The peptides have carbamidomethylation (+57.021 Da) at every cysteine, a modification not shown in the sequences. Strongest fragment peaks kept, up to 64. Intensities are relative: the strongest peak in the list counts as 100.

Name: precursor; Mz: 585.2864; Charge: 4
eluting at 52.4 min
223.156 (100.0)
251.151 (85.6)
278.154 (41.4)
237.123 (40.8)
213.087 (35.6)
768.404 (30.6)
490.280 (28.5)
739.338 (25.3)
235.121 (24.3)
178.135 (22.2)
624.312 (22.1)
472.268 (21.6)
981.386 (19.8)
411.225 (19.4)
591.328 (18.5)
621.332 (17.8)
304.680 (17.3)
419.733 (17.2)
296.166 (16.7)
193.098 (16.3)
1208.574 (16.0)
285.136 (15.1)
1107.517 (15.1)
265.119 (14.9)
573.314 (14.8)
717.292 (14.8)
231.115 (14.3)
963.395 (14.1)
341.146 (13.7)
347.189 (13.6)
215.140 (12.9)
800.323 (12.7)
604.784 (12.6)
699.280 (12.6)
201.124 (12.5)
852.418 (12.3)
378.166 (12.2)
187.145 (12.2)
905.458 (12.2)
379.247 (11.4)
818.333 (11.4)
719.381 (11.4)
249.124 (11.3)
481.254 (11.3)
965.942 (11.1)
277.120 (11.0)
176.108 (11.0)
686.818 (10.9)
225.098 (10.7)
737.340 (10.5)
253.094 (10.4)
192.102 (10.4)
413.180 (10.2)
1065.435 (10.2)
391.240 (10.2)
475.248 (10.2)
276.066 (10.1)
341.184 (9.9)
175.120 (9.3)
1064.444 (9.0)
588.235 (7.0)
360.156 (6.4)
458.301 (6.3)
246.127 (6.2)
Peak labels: 278.154 [y2+ +MK]; 391.240 [y3+ +I]; 621.332 [y5+ +ET]; 768.404 [y6+ +F]; 905.458 [y7+ +H]; 1107.517 [y9+ +SD]; 1208.574 [y10+ +T]; 604.784 [y10++]; 251.151 [b2+ +HI]; 379.247 [b3+ +K]; 591.328 [b5+ +PD]; 296.166 [b5++]; 719.381 [b6+ +Q]; 573.314 [b5-H2O+]; 475.248 [b8-H2O++]; 965.942 [b16-NH3++]; 223.156 [a2+]; 341.146 [internal PDQ]; 341.184 [internal KPD]; 360.156 [internal FET-H2O]; 378.166 [internal FET]
Best candidate: HIKPDQFTYTSDHFETIMK
Estimated confidence: firm
Precursor error: +2.8 ppm; Bonds covered: 11 of 18; Source protein: Bifunctional glutamate/proline--tRNA ligase (EPRS1, P07814); Protein's organism: Homo sapiens; Neutral mass: 2337.116 Da; Order not fixed by the main ion series: H1-I2, P4-D5, F7-Y9, S11-D12, E15-T16, M18-K19

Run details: Sampled organism(s): Homo sapiens. Recorded for this sample: material: cultured colon cancer cells; method: Q Exactive LC-MS/MS. Fragmentation | HCD.